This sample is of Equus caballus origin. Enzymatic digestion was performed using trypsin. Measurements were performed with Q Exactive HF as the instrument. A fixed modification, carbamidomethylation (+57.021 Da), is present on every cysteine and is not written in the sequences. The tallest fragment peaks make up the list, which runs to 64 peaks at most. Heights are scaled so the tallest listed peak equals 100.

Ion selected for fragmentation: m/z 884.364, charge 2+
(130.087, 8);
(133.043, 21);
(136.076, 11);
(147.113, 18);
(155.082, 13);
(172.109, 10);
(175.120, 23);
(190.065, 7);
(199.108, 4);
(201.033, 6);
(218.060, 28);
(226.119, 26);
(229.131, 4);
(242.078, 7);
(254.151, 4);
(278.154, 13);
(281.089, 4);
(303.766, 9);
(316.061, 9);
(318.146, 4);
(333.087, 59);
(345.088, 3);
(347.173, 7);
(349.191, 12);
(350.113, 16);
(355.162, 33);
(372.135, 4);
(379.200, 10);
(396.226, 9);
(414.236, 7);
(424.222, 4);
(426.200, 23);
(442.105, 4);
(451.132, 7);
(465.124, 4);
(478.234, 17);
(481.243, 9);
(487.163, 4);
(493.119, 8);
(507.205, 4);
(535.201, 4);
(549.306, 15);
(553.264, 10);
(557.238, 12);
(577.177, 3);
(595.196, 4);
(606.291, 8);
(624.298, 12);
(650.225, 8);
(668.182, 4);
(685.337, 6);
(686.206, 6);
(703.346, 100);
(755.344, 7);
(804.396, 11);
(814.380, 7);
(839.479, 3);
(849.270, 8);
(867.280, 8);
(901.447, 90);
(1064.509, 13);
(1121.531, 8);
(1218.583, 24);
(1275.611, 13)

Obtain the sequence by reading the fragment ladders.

With m/z 884.364 and charge 2+, the precursor has a neutral mass of 1766.713 Da.

y series from the C-terminal end, starting value H2O + H+ (19.018):
y1 147.113: +128.095 = K
y2 278.154: +131.041 = M
y3 349.191: +71.037 = A
y4 478.234: +129.043 = E
y5 606.291: +128.057 = Q
y6 703.346: +97.055 = P
y7 804.396: +101.050 = T
y8 901.447: +97.051 = P
y9 1064.509: +163.062 = Y
y10 1121.531: +57.022 = G
y11 1218.583: +97.052 = P
y12 1275.611: +57.028 = G
From the last y ion up to MH+: 492.11 = residues left unassigned

b series (read from the N-terminus; start 1.007, a proton):
b2 218.060: +217.053 = possibly C(+57.02) + G (order not shown)
b3 333.087: +115.027 = D
b4 493.119: +160.032 = C(+57.02)
b ion 867.280: +374.161 = residues left unassigned

What the steps support is (217.053 Da)DCGPGYPTPQEAMK; they leave the rest open.

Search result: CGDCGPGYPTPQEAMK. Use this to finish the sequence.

- C[Carbamidomethyl]G: calculated 217.052, observed 217.053
Calculated mass 1766.706 Da; observed 1766.713 Da.

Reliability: 99%
Assigned peaks: 703.346 y6; 901.447 y8; 333.087 b3; 355.162 internal PQE; 218.060 b2; 226.119 internal PQ; 1218.583 y11; 426.200 internal PQEA; 133.043 a1; 147.113 y1; 478.234 y4; 1064.509 y9; 155.082 internal GP; 1275.611 y12; 278.154 y2; 349.191 y3; 624.298 internal PTPQEA; 557.238 internal PQEAM; 136.076 imm. Y; 804.396 y7; 553.264 internal PTPQE; 849.270 b8-H2O; 867.280 b8; 130.087 y1-NH3; 1121.531 y10; 493.119 b4; 606.291 y5; 190.065 a2; 686.206 b7-H2O; 685.337 y6-H2O; 465.124 a4; 318.146 internal PGY; 199.108 internal PT; 424.222 internal PTPQ; 372.135 internal CGPG